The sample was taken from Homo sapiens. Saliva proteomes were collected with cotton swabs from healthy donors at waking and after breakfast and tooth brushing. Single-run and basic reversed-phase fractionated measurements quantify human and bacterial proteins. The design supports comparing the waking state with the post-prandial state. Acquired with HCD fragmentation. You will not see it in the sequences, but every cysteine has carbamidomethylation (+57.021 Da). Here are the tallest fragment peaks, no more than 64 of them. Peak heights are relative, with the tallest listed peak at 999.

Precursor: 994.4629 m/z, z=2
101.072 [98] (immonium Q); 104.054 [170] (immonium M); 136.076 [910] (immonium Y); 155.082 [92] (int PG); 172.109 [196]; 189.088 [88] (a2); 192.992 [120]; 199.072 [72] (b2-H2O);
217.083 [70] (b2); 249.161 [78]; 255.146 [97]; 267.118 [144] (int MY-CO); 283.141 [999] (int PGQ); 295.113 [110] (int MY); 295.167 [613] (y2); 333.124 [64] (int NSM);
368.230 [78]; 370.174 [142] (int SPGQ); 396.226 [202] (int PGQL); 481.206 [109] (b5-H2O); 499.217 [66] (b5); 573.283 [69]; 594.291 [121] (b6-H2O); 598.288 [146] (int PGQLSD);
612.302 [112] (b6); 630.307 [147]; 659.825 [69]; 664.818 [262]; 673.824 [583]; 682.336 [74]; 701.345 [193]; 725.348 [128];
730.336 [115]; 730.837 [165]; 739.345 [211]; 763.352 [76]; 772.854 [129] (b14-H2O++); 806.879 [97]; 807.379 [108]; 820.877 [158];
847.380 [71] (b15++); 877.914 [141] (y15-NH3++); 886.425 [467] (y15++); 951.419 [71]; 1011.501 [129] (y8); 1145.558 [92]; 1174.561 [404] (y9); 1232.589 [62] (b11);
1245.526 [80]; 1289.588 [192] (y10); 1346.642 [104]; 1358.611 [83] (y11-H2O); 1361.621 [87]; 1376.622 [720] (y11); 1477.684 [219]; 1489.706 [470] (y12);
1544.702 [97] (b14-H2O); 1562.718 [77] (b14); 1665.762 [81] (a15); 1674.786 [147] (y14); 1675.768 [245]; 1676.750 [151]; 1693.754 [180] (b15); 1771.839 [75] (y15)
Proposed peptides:
1. ESPGQLSDYRVENSMYI (confidence 0.98)
PTMs: none; Molecular formula: C85H130N22O31S; Theoretical neutral mass: 1986.8993 Da; Error: +6.0 ppm; Backbone bonds with an ion: 10 of 16; From protein: Protein LEG1 homolog (LEG1, Q6P5S2); Observed mass: 1986.911 Da; Order not shown by the fragments: E1-S2, G4-Q5, R10-V11, E12-S14, Y16-I17